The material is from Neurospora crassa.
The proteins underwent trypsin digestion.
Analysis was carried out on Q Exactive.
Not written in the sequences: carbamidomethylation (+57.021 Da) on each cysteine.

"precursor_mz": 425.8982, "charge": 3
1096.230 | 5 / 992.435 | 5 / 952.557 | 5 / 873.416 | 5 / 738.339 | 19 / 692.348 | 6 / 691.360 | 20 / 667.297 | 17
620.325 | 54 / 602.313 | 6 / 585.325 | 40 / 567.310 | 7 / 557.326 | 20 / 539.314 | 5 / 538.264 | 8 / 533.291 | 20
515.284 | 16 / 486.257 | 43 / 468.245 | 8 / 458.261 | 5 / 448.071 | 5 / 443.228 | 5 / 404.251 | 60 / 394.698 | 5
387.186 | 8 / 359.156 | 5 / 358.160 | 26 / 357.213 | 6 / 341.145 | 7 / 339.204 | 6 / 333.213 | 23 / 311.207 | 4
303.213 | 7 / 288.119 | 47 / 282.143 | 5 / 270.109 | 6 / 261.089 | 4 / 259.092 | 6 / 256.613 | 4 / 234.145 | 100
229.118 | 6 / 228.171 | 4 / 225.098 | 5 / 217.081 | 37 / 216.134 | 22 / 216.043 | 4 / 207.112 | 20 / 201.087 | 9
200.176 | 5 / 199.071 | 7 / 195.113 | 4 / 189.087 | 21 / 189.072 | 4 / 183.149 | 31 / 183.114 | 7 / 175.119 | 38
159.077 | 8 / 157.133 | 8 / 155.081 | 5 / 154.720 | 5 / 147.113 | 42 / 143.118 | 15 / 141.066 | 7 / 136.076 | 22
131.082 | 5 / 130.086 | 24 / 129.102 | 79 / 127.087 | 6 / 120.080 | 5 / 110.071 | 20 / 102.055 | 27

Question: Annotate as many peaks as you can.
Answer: 147.113 = y1, 234.145 = y2, 333.213 = y3, 404.251 = y4, 533.291 = y5, 620.325 = y6, 691.360 = y7, 228.171 = b2, 357.213 = b3, 486.257 = b4, 585.325 = b5, 129.102 = y1-H2O, 130.086 = y1-NH3, 216.134 = y2-H2O, 515.284 = y5-H2O, 602.313 = y6-H2O, 339.204 = b3-H2O, 468.245 = b4-H2O, 567.310 = b5-H2O, 200.176 = a2, 458.261 = a4, 557.326 = a5, 131.082 = AS-CO internal, 141.066 = AS-H2O internal, 159.077 = AS internal, 189.087 = SE-CO internal, 199.071 = SE-H2O internal, 201.087 = EA internal, 217.081 = SE internal, 229.118 = VE internal, 259.092 = EE internal, 270.109 = ASE-H2O internal, 288.119 = ASE internal, 358.160 = VEE internal, 359.156 = ASEA internal, 387.186 = EVAS internal, 102.055 = immonium E

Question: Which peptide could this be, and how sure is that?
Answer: KVEEVASEAVSK
Estimated probability: 0.99